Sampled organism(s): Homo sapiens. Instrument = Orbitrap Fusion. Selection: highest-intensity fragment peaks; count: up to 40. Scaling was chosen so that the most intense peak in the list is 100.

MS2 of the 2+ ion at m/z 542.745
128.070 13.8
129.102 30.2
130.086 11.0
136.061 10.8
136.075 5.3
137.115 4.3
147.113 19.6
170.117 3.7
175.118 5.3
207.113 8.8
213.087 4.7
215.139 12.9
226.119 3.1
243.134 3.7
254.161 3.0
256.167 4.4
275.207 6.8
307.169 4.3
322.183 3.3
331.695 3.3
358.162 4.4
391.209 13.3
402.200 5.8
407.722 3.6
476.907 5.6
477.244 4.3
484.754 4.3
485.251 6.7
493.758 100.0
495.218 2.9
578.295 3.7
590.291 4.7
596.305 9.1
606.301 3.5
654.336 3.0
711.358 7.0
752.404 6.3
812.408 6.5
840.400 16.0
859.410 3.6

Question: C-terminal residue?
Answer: Lysine, written K.

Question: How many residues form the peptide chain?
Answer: Peptide length = 9 residues.

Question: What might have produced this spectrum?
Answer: AYRPPS[Phospho]GEK
ID confidence: 0.99

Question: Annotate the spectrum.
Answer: 147.113 [y1], 391.209 [b3], 129.102 [y1-H2O], 130.086 [y1-NH3], 402.200 [y4-H3PO4], 596.305 [y6-H3PO4], 752.404 [y7-H3PO4], 654.336 [b6-H3PO4], 711.358 [b7-H3PO4], 840.400 [b8-H3PO4], 207.113 [a2], 493.758 [prec-H3PO4^2+], 254.161 [int RP], 136.075 [imm(Y)]

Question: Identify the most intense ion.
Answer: m/z 493.758: prec-H3PO4^2+, the whole peptide after loss of phosphoric acid.

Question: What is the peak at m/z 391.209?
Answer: m/z 391.209 is b3: the first 3 residues (AYR), charge 1+.